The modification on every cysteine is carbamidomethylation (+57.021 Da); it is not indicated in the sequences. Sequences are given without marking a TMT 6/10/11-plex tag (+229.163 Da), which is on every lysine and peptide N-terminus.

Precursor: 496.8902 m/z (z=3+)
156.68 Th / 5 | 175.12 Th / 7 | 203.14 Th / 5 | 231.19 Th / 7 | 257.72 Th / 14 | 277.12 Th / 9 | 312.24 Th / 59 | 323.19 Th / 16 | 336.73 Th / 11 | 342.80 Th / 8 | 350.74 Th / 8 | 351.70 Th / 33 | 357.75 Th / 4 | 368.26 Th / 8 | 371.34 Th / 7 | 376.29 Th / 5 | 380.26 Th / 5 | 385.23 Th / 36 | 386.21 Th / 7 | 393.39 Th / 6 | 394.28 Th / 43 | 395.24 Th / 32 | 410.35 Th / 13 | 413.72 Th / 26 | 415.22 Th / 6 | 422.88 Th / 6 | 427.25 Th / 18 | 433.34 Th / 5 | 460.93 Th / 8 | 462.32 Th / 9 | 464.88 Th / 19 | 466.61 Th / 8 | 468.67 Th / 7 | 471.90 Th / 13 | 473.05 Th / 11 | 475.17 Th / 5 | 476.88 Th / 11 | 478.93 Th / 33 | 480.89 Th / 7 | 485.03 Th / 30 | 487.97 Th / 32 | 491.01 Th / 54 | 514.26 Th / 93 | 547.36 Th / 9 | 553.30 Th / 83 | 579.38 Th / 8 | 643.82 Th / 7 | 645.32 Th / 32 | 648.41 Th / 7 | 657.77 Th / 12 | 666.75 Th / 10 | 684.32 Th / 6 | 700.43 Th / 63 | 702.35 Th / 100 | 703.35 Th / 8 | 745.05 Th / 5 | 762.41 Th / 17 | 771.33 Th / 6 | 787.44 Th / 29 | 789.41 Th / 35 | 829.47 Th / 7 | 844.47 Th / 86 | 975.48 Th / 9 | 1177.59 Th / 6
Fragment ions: 702.35 [y6] | 514.26 [y4] | 844.47 [b5] | 553.30 [b2] | 700.43 [b3] | 312.24 [y2] | 491.01 [p-H2O+++] | 394.28 [b4++] | 789.41 [y7] | 351.70 [y6++] | 645.32 [y5] | 787.44 [b4] | 413.72 [b5-H2O++] | 427.25 [y3] | 323.19 [y5++] | 257.72 [y4++] | 657.77 [b9++] | 975.48 [b6] | 350.74 [b3++] | 342.80 [y6-H2O++] | 703.35 [y6 iso1] | 175.12 [y1] | 468.67 [y8++] | 393.39 [b1] | 1177.59 [b8] | 422.88 [b5++] | 684.32 [y6-H2O] | 771.33 [y7-H2O] | 156.68 [y2++]
Shortlist:
* YCFSGMSDHR (confidence 99%)
Formula: C60[13C]4H94N17[15N]O19S2; Calculated monoisotopic mass: 1487.6489 Da; Explained intensity: 68%; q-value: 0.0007; Peptide ends: one end was not made by the enzyme

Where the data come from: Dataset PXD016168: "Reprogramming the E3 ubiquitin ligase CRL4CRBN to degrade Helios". Species: Homo sapiens. Sample details: run type: fraction series; strain: Jurkat; material: cells; health: T-cell acute lymphoblastic leukemia cell line; time: 4 hours; tmt channels: vehicle (DMSO) x3, ALV1 1 µM, ALV2 1 µM; fraction: 13. Proteins were digested with trypsin. Fragmentation was carried out by CID, with Orbitrap Fusion Lumos as the instrument. The fragment scans are low resolution (about ±0.5 m/z).